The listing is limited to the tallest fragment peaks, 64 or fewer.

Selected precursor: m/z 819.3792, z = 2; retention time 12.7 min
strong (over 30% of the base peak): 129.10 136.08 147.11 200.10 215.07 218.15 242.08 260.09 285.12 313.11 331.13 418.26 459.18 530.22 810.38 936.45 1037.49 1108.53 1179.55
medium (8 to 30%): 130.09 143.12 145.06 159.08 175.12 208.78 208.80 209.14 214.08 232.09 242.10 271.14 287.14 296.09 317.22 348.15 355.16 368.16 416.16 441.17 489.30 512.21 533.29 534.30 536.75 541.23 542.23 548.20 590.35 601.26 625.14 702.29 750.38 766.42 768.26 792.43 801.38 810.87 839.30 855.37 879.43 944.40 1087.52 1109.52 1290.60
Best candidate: (+57.02)-DSAQAATGEC(+57.02)TATVAK, 0.40; else D(+57.02)SAQAATGEC(+57.02)TATVAK, 0.35; else none of these, 0.25
Neutral mass: 1636.744 Da
Ions assigned for the leading candidate: 242.08 is b2-H2O; 1037.49 is y10; 530.22 is b5; 1108.53 is y11; 313.11 is b3-H2O; 936.45 is y9; 260.09 is b2; 459.18 is b4; 1179.55 is y12; 218.15 is y2; 810.38 is parent-H2O(2+); 200.10 is int(AQ); 147.11 is y1; 129.10 is y1-H2O; 418.26 is y4; 331.13 is b3; 232.09 is a2; 441.17 is b4-H2O; 750.38 is y7; 271.14 is int(AQA); 489.30 is y5; 512.21 is b5-H2O; 317.22 is y3; 590.35 is y6; 1290.60 is y13-NH3; 601.26 is b6; 130.09 is y1-NH3; 810.87 is parent-NH3(2+); 159.08 is int(SA); 145.06 is a1; 879.43 is y8

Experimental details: Protein cleavage by trypsin. These are HCD spectra acquired on Q Exactive HF.